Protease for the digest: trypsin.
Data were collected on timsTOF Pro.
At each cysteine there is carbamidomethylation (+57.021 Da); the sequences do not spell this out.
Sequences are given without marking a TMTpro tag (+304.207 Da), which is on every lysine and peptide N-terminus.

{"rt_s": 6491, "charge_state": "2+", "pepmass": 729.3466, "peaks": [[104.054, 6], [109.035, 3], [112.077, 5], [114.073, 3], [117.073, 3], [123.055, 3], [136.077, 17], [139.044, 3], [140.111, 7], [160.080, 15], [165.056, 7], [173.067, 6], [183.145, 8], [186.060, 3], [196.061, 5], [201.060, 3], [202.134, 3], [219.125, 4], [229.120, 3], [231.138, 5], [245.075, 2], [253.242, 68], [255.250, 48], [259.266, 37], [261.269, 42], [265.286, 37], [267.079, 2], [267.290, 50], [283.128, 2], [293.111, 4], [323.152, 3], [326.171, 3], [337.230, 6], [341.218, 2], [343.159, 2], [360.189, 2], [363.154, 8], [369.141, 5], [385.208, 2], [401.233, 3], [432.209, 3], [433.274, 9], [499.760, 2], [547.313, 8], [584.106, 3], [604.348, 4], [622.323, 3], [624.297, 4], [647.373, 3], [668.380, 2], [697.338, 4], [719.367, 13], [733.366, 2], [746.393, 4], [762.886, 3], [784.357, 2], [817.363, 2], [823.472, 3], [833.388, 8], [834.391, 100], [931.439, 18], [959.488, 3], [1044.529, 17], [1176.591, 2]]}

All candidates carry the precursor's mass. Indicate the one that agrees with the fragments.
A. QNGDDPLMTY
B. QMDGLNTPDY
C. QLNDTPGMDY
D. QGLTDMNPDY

A - QNGDDPLMTY. b and y ions matched: 9 for A, 1 for B, 1 for C and 1 for D.

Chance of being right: 0.99
Explained peaks: 104.054 immonium M | 136.077 immonium Y | 283.128 y2+ | 326.171 int DPL | 433.274 b1+ | 547.313 b2+ | 604.348 b3+ | 624.297 y5+ | 719.367 b4+ | 817.363 b5-NH3+ | 834.391 b5+ | 931.439 b6+ | 1044.529 b7+